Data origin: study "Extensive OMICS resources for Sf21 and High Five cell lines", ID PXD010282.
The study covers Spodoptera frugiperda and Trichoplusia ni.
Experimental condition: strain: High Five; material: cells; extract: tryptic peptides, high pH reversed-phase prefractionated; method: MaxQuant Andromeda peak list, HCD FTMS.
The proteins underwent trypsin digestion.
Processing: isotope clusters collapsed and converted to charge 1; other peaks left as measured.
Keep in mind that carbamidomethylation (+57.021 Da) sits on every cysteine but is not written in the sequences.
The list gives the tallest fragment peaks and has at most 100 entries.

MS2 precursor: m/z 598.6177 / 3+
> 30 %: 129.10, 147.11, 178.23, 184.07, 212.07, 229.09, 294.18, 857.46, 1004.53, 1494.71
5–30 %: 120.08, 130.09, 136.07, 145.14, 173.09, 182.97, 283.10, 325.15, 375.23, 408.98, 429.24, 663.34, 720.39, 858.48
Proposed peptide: NNAGNSTMFHQNAIFK (90%)
PTMs: none
Backbone bonds with an ion: 6 of 15
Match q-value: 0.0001
Protein match: Stress-activated map kinase-interacting protein 1 (LOC113494528, A0A7E5VK86)
Fragment assignments: y8 at 1004.53; y2 at 294.18; b2 at 229.09; y13 at 1494.71; y1 at 147.11; y7 at 857.46; y1-H2O at 129.10; b2-NH3 at 212.07; immonium F at 120.08; y7^2+ at 429.24; b3-NH3 at 283.10; y1-NH3 at 130.09